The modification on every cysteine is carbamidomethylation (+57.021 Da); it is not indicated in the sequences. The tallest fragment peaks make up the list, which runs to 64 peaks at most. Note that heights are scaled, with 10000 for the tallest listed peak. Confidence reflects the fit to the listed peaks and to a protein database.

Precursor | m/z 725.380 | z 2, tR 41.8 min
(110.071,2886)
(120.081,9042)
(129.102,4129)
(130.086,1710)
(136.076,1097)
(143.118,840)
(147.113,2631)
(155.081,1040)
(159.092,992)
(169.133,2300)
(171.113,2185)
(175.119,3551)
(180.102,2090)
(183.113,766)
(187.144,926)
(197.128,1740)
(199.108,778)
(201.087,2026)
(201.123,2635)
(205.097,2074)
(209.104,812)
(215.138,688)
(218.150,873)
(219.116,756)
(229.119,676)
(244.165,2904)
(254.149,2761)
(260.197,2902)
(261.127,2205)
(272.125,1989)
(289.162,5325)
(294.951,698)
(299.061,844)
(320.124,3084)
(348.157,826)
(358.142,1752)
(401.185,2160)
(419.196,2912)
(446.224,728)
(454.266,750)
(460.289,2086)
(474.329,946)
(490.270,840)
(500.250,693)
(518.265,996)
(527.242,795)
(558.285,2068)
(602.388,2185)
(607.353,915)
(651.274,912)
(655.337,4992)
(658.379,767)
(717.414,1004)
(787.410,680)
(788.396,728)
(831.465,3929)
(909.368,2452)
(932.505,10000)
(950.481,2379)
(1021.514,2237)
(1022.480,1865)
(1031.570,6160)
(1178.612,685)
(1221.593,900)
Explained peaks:
mz,ion
147.113,y_1
260.197,y_2
474.329,y_4
602.388,y_6
717.414,y_7
831.465,y_8
932.505,y_9
1031.570,y_10
1178.612,y_11
419.196,b_4
518.265,b_5
129.102,y_1-H2O
130.086,y_1-NH3
254.149,b_3-H2O
401.185,b_4-H2O
454.266,b_5-CH4SO
500.250,b_5-H2O
244.165,a_3
490.270,a_5
348.157,int(SLM(+15.99))
Sequences that fit:
1) ASLM(+15.99)VTNDGATILK, very likely, 90%
Modified residues: oxidation on M4 | Molecular formula: C61H108N16O22S | Monoisotopic mass: 1448.7545 Da | Backbone bonds with an ion: 9 of 13 | Source protein: T-complex protein 1 subunit beta (CCT2, P78371) | Position in protein: 59-72 | Species: Homo sapiens | Precursor neutral mass: 1448.745 Da | Stretches of unproven order: A1-L3, G9-A10, T11-I12

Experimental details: Sample from Homo sapiens. Fragmented using HCD.